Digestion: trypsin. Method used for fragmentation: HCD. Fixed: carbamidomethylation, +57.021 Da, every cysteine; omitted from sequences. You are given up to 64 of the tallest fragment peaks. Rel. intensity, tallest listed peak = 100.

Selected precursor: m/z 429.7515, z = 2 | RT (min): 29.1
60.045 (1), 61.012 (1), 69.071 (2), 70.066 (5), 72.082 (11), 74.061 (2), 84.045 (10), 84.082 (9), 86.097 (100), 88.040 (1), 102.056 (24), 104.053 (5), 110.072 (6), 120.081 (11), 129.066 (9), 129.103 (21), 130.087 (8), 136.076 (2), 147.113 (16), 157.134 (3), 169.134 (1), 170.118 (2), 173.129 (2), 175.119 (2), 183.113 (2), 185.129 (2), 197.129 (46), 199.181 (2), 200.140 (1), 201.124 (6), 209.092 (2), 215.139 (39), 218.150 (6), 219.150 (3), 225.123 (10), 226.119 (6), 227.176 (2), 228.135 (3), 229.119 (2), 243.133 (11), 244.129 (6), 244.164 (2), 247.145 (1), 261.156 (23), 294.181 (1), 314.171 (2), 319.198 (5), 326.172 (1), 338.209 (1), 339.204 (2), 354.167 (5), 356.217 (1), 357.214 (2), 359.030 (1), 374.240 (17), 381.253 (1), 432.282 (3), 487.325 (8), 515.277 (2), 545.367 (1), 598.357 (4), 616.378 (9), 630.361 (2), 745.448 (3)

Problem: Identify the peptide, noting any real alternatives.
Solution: EIEILNK [99%]

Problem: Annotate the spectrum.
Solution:
- imm. E-H2O, 84.05
- imm. K-NH3, 84.08
- imm. L/I, 86.10
- a(1)+, 102.06
- y(1)-H2O+, 129.10
- y(1)-NH3+, 130.09
- y(1)+, 147.11
- int. IL-CO, 199.18
- int. LN-CO, 200.14
- a(2)+, 215.14
- b(2)-H2O+, 225.12
- int. IL, 227.18
- int. LN, 228.14
- b(2)+, 243.13
- y(2)-NH3+, 244.13
- y(4)++, 244.16
- y(2)+, 261.16
- int. IEI-H2O, 338.21
- b(3)-H2O+, 354.17
- int. IEI, 356.22
- y(3)-NH3+, 357.21
- y(3)+, 374.24
- y(4)+, 487.33
- y(5)-H2O+, 598.36
Probable second peptide in the scan: LEALLTAK, 2+, precursor 429.77. Ions: y(2)+ 218.15, b(3)+ 314.17, y(3)+ 319.20, y(4)+ 432.28, y(5)+ 545.37, y(7)+ 745.45